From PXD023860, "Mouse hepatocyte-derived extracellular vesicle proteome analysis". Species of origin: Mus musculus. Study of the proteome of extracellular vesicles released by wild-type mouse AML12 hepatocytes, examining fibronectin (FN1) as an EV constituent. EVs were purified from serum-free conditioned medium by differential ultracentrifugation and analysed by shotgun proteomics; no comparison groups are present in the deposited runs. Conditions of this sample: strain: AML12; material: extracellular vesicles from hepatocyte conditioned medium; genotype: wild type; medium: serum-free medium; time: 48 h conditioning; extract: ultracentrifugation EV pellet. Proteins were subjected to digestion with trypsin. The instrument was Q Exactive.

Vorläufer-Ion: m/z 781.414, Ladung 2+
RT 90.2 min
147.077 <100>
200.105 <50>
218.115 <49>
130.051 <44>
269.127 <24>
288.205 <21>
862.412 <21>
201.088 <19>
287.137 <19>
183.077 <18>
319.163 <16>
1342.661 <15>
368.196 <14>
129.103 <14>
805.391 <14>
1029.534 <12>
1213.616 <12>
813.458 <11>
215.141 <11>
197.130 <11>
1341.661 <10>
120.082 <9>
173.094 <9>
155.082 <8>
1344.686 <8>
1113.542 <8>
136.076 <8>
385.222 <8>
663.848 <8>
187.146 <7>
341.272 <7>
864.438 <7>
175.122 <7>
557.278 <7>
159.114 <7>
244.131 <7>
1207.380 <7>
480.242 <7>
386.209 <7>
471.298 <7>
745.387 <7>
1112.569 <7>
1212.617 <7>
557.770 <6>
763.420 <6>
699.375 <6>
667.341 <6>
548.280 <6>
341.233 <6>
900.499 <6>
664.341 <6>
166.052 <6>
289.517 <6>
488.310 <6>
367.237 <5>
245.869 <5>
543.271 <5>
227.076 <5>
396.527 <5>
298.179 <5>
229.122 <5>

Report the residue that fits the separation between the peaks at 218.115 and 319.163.
Spacing 101.048 -> threonine (T), residue mass 101.048.

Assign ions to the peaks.
130.05 (y1-17), 147.08 (y1), 155.08 (int. TA-18), 173.09 (int. TA), 183.08 (b2-17), 187.15 (int. TL-28), 197.13 (int. TL-18), 200.11 (b2), 201.09 (y2-17), 215.14 (int. TL), 218.12 (y2), 244.13 (int. DK), 269.13 (b3-18), 287.14 (b3), 319.16 (y3), 368.20 (b4-18), 386.21 (b4), 557.28 (b11-17^2), 663.85 (b13-18^2), 664.34 (b13-17^2), 699.38 (b14-18^2), 813.46 (b8), 900.50 (b9), 1029.53 (b10), 1112.57 (b11-18), 1113.54 (b11-17)

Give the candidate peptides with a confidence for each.
1) AQSVIDKASETLTAQ (0.99)

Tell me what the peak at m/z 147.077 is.
m/z 147.077 corresponds to y1, i.e. the last residue (Q), charge 1+.